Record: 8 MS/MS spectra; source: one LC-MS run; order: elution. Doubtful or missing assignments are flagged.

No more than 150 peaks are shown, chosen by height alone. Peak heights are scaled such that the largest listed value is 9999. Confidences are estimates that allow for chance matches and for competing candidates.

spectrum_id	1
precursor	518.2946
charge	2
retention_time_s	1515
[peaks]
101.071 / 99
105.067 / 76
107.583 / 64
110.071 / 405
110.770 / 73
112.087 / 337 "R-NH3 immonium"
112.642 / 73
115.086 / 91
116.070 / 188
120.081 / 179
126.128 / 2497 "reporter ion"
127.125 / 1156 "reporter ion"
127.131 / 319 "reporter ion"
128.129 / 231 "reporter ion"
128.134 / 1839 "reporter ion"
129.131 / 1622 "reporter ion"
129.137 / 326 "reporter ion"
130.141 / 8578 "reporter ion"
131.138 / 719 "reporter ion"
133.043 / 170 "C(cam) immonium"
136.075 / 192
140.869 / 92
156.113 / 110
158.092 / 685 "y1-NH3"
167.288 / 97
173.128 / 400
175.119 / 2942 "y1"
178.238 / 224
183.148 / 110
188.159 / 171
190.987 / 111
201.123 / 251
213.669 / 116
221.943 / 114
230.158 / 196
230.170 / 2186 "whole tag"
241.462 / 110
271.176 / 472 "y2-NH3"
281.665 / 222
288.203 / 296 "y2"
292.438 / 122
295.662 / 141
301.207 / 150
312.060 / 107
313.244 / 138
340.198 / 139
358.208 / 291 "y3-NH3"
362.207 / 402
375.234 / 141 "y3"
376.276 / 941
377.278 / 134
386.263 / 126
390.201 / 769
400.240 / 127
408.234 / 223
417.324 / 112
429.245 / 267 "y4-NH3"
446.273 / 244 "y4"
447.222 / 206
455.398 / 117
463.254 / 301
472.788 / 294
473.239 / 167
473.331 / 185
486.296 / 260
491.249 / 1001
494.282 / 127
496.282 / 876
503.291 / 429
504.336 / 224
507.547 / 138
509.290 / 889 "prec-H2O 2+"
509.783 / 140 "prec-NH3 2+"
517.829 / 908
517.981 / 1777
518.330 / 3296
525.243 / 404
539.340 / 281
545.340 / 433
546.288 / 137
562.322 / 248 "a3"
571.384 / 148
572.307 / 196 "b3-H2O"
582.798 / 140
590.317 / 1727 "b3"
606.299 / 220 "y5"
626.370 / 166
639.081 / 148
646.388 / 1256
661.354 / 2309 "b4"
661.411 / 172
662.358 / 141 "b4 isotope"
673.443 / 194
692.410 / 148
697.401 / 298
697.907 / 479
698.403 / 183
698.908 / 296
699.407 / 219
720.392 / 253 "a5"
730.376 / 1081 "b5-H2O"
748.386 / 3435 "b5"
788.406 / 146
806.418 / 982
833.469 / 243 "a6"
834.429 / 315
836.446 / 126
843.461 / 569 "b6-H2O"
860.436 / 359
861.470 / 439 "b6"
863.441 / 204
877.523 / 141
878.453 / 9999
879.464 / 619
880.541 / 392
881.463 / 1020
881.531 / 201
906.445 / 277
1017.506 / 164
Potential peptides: {"(tmt)-LSC(cam)ASIR": "more likely than not, 65%", "something unlisted": "less likely, 35%"}

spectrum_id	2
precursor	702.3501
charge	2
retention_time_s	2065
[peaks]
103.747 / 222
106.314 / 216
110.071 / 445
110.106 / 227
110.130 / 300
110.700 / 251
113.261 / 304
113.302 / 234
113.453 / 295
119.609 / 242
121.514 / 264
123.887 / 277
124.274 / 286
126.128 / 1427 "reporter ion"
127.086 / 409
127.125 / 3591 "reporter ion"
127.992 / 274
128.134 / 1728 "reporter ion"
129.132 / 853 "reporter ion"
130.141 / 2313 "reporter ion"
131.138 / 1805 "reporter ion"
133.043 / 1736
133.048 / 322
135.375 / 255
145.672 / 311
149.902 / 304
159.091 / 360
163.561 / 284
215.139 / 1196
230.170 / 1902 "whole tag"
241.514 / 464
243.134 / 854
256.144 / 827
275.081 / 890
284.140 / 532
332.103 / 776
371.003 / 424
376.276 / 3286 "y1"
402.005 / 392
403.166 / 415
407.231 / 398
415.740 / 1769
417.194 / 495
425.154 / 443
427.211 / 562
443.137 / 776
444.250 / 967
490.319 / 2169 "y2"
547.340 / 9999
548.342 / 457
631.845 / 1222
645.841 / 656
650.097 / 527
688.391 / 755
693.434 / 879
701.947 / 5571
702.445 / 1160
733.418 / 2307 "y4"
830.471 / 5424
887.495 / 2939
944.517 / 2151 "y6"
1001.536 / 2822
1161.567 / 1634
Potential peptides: {"(ac)-M(ox)NRPNENNK(tmt)": "less likely, 30%", "something unlisted": "more likely than not, 70%"}

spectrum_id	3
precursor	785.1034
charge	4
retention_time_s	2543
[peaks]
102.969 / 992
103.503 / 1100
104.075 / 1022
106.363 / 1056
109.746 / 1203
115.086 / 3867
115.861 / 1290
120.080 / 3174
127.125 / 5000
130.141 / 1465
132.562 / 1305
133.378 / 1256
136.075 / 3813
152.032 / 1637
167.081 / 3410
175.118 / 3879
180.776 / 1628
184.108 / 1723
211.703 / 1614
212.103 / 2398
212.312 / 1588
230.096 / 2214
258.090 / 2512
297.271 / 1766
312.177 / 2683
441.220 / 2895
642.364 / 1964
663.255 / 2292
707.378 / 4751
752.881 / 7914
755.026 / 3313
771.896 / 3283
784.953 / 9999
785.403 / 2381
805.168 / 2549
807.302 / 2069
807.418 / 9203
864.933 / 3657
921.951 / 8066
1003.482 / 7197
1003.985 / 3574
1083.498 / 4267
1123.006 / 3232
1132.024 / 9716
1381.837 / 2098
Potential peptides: unknown

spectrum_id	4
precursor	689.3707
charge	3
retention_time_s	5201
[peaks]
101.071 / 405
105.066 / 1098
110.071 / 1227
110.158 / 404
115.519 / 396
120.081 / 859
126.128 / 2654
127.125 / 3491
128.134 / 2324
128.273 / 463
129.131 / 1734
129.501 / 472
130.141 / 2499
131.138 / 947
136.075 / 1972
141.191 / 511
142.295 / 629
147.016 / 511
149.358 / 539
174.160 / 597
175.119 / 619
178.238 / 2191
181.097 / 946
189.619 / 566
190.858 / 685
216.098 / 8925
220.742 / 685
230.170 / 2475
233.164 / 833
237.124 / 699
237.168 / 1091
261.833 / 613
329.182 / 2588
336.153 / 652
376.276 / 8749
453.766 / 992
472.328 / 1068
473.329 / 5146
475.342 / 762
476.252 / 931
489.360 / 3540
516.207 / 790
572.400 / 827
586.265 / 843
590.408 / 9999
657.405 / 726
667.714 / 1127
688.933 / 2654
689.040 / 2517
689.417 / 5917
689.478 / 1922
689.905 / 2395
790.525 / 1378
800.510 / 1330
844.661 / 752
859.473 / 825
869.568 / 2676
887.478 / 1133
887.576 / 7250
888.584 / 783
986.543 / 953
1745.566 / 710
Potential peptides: no confident match

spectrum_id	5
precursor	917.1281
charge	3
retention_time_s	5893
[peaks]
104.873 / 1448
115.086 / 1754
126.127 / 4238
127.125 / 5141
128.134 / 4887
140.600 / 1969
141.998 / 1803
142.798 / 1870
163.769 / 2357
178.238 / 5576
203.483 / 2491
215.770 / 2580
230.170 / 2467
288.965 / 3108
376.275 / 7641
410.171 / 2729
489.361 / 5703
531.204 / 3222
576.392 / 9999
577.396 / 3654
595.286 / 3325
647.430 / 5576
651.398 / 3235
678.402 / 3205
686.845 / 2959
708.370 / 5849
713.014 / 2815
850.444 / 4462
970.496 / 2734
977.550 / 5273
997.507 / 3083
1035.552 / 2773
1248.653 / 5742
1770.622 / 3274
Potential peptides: no peptide assigned

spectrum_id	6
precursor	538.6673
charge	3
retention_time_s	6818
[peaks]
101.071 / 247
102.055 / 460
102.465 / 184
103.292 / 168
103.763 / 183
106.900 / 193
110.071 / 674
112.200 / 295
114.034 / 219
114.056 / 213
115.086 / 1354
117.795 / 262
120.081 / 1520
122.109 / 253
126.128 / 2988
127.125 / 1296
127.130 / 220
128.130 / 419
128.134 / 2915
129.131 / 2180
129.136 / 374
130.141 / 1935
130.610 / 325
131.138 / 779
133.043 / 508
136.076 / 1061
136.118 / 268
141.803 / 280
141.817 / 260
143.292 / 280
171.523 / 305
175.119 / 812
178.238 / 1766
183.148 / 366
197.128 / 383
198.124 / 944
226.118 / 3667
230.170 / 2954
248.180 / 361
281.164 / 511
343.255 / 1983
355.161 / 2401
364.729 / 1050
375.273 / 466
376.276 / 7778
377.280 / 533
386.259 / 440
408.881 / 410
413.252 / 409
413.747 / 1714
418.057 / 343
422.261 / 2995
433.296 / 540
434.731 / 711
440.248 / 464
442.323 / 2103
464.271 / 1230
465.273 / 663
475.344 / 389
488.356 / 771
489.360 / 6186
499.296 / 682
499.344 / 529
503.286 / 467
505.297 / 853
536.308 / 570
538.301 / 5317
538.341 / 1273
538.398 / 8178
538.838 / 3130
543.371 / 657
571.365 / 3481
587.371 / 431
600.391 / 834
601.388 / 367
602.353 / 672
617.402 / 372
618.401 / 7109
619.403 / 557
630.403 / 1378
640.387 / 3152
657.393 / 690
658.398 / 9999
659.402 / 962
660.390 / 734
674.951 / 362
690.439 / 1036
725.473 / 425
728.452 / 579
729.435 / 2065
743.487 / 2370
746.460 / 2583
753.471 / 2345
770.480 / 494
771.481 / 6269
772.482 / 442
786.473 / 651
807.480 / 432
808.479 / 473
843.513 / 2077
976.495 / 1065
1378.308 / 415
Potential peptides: no confident match

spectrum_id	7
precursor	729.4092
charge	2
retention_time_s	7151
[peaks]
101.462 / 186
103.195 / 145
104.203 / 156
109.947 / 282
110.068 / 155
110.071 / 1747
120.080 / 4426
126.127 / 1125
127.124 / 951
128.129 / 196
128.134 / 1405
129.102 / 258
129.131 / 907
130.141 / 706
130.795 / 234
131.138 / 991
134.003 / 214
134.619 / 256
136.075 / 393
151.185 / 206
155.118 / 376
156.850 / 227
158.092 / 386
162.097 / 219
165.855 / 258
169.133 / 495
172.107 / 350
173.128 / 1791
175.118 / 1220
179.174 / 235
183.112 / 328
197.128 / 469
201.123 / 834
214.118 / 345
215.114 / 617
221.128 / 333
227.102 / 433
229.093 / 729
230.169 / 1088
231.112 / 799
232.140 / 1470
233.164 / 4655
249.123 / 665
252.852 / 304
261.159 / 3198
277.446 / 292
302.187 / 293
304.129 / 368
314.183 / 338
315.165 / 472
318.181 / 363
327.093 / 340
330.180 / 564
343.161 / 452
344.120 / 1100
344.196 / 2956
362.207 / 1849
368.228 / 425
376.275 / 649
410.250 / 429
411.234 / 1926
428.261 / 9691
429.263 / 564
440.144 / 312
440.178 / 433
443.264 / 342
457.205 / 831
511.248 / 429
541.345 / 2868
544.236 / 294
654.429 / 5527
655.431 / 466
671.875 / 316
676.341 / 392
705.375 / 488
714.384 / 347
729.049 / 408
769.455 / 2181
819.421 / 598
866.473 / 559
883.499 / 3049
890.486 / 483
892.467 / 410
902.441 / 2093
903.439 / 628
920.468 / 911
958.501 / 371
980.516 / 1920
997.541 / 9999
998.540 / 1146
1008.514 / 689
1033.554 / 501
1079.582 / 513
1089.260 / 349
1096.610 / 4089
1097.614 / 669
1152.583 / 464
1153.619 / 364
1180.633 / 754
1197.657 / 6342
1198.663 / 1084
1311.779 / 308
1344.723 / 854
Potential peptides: not identified

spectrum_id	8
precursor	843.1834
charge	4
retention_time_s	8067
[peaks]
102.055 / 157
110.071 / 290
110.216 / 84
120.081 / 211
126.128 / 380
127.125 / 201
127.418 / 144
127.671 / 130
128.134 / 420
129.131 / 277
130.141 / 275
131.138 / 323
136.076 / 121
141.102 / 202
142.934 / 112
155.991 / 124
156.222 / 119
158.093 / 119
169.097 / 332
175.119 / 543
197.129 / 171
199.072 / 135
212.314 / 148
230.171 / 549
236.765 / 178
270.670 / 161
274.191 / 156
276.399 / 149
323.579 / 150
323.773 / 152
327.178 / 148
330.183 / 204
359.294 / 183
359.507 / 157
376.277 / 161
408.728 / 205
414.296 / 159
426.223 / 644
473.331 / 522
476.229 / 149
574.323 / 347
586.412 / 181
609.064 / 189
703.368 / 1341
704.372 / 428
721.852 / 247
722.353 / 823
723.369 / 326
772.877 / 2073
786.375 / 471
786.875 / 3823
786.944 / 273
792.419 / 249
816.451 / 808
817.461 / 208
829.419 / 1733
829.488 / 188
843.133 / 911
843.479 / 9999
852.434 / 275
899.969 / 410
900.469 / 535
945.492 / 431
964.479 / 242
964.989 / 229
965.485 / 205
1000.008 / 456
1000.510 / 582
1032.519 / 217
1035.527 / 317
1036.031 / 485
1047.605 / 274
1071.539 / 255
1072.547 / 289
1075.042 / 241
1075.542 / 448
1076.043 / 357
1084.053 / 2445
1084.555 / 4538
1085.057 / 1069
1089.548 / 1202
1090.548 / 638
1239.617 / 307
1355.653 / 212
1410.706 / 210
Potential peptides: no peptide assigned

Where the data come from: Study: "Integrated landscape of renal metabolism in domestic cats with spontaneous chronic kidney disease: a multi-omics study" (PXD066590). Derived from Felis catus. Recorded for this sample: material: kidney medulla. The peptides come from proteins digested with trypsin. The experiment used Orbitrap Fusion Lumos as its mass spectrometer.